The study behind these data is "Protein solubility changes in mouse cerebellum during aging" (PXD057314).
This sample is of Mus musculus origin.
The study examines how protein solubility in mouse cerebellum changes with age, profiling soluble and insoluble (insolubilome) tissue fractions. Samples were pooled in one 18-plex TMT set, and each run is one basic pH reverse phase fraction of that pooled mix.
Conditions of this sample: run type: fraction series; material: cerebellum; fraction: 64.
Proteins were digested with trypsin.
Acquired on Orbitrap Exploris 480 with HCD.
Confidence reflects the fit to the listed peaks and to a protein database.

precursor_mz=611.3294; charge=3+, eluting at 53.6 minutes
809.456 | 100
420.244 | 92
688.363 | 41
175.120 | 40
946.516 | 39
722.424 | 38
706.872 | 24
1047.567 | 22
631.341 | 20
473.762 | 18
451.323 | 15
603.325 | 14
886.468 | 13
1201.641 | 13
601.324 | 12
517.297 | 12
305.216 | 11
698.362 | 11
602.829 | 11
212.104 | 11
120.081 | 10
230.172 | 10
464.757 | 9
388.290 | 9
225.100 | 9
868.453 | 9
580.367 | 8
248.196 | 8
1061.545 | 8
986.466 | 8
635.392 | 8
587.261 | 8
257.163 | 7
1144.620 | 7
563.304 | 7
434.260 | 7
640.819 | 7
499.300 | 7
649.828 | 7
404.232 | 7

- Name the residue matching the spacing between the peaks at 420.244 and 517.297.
  The gap is 97.053, which matches proline (P), residue mass 97.053.

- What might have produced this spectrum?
  (tmtpro)-DPNGPTHSSTLFVR
Confidence: confident, 99%
Could also be: none found

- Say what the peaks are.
  y7 809.456
b1 420.244
b4 688.363
y1 175.120
y8 946.516
y6 722.424
y13^2 706.872
y9 1047.567
b3 631.341
y8^2 473.762
b6 886.468
y11 1201.641
y11^2 601.324
b2 517.297
whole tag 305.216
y13-NH3^2 698.362
PN internal 212.104
immonium F 120.081
y8-H2O^2 464.757
HS internal 225.100
b6-H2O 868.453
y5 635.392
y2-NH3 257.163
y10 1144.620
b10-H2O^2 640.819
b10^2 649.828
y3-NH3 404.232

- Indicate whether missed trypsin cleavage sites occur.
  No.